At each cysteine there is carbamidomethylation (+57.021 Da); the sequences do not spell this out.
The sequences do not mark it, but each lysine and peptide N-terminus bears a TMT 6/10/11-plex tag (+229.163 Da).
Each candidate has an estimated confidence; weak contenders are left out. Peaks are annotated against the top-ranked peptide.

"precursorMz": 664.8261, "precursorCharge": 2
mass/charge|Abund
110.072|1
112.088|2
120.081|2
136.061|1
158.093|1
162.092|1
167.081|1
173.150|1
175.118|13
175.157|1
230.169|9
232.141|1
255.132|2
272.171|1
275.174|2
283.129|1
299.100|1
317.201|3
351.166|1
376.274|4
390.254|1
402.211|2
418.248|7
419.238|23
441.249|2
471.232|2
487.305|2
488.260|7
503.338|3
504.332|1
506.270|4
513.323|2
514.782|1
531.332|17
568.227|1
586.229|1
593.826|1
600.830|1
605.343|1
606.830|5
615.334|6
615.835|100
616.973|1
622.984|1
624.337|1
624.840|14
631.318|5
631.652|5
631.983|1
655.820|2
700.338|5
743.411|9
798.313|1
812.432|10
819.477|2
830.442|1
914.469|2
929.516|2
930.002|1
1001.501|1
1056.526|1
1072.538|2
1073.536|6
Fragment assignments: y1 = 175.118 | y3 = 419.238 | y6 = 798.313 | b1 = 317.201 | b2 = 418.248 | b3 = 531.332 | b5 = 743.411 | y1-NH3 = 158.093 | y3-NH3 = 402.211 | y4-H3PO4 = 488.260 | y4-H2O = 568.227 | y6-H3PO4 = 700.338 | y8-H3PO4 = 914.469 | b3-H2O = 513.323 | b6-H3PO4 = 812.432 | a2 = 390.254 | a3 = 503.338 | prec-H3PO4^2 = 615.835 | prec-H2O^2 = 655.820 | R-NH3 immonium = 112.088 | F immonium = 120.081 | cleaved tag = 230.169
Likeliest peptide: STLPDS(ph)PFR
Reliability: 99%
Mods: phosphorylation on S6
Chemical formula: C53[13C]4H91N13[15N]O20P
Calculated monoisotopic mass: 1327.6376 Da
Precursor error: +0.0 ppm
Intensity explained: 70%
Bond coverage: 6 of 8
Taxon: Danio rerio
Order not shown by the fragments: P4-D5, P7-F8

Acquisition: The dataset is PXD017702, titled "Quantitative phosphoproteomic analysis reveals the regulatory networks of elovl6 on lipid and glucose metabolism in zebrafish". Source species: Danio rerio. The study asks how loss of the fatty acid elongase elovl6 rewires lipid and glucose metabolism in zebrafish liver. Livers of wild-type and elovl6 knockout fish (three fish pooled per sample, three samples per genotype) were analysed by transcriptomics, TMT proteomics and TMT phosphoproteomics. These runs are high-pH fractions of one TMT-labelled, phosphopeptide-enriched pool holding both genotypes. Recorded for this sample: material: liver; extract: IMAC phosphopeptide enrichment; tmt mix: wild type and elovl6 knockout livers. The peptides result from digestion with trypsin. Fragmentation by HCD; spectra measured on Q Exactive Plus.